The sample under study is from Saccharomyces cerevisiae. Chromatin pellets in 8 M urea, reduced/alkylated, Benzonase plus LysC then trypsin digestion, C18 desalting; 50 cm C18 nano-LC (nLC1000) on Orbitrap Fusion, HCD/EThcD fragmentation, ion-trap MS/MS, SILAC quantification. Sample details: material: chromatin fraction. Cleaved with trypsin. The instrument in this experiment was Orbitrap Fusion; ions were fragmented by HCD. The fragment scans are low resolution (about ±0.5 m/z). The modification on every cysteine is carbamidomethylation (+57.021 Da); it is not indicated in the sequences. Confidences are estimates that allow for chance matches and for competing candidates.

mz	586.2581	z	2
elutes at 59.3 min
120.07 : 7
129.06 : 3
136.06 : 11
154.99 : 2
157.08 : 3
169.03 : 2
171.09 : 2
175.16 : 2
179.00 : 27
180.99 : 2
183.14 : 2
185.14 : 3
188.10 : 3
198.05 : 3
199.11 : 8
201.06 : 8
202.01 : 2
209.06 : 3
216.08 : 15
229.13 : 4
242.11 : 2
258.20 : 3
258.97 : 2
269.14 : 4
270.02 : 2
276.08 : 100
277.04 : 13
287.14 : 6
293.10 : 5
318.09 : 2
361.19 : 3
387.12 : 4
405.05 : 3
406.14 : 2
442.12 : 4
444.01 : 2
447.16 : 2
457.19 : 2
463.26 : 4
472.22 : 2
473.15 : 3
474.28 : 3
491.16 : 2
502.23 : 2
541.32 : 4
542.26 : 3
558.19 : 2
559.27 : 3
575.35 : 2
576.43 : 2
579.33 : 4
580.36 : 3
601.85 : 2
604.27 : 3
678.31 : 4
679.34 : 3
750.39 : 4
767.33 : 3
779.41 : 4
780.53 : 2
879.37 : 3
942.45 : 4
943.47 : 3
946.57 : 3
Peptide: NTAFGLYEPC, probability 99%
Modifications: only the fixed ones
Bond coverage: 7 of 9
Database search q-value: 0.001
Protein: 3-isopropylmalate dehydrogenase (LEU2, P04173)
Observed mass: 1170.502 Da
Specificity: one end was not made by the enzyme
Annotated peaks:
120.07 : 7 = Imm-F
129.06 : 3 = unassigned
136.06 : 11 = Imm-Y
154.99 : 2 = unassigned
157.08 : 3 = unassigned
169.03 : 2 = unassigned
171.09 : 2 = unassigned
175.16 : 2 = unassigned
179.00 : 27 = y1
180.99 : 2 = unassigned
183.14 : 2 = unassigned
185.14 : 3 = unassigned
188.10 : 3 = a2
198.05 : 3 = b2-18
199.11 : 8 = b2-17
201.06 : 8 = unassigned
202.01 : 2 = unassigned
209.06 : 3 = unassigned
216.08 : 15 = b2
229.13 : 4 = unassigned
242.11 : 2 = unassigned
258.20 : 3 = unassigned
258.97 : 2 = unassigned
269.14 : 4 = b3-18
270.02 : 2 = unassigned
276.08 : 100 = y2
277.04 : 13 = unassigned
287.14 : 6 = b3
293.10 : 5 = unassigned
318.09 : 2 = unassigned
361.19 : 3 = unassigned
387.12 : 4 = y3-18
405.05 : 3 = y3
406.14 : 2 = unassigned
442.12 : 4 = unassigned
444.01 : 2 = unassigned
447.16 : 2 = unassigned
457.19 : 2 = unassigned
463.26 : 4 = unassigned
472.22 : 2 = unassigned
473.15 : 3 = b5-18
474.28 : 3 = unassigned
491.16 : 2 = b5
502.23 : 2 = unassigned
541.32 : 4 = unassigned
542.26 : 3 = unassigned
558.19 : 2 = unassigned
559.27 : 3 = unassigned
575.35 : 2 = unassigned
576.43 : 2 = unassigned
579.33 : 4 = unassigned
580.36 : 3 = unassigned
601.85 : 2 = unassigned
604.27 : 3 = b6
678.31 : 4 = unassigned
679.34 : 3 = unassigned
750.39 : 4 = b7-17
767.33 : 3 = b7
779.41 : 4 = unassigned
780.53 : 2 = unassigned
879.37 : 3 = b8-17
942.45 : 4 = unassigned
943.47 : 3 = unassigned
946.57 : 3 = unassigned